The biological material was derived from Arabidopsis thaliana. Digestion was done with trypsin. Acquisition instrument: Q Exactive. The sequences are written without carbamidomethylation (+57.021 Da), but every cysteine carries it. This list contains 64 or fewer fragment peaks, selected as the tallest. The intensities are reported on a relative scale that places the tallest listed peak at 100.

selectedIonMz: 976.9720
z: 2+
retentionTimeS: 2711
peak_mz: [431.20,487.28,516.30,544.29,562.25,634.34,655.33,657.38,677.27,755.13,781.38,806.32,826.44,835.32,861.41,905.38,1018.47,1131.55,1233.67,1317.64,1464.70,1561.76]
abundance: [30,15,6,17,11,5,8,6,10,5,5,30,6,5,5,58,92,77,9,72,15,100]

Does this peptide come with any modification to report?
No, none.

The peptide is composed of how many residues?
Number of residues: 16.

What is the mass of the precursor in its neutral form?
1951.929 Da, where the mass equals 2 times (m/z − 1.00728).

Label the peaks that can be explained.
ion	m/z
y5	562.25
y6 +D	677.27
y7 +E	806.32
y8 +V	905.38
y9 +I	1018.47
y10 +I	1131.55
y11 +W	1317.64
y12 +F	1464.70
y13 +P	1561.76
y13^2	781.38
int. PFWI	544.29

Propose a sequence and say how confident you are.
YVEPFWIIVEDNDGEK (confident, 99%)

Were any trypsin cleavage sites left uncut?
There are none.

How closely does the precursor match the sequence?
Calculated m/z: 976.9675; error: +4.7 ppm.

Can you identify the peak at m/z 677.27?
For m/z 677.27, the assignment is y6: the last 6 residues (DNDGEK), charge 1+.

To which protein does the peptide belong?
DExH-box ATP-dependent RNA helicase DExH12 (BRR2A, Q9SYP1), residues 1241 to 1256; number of other genes with the same peptide: 8.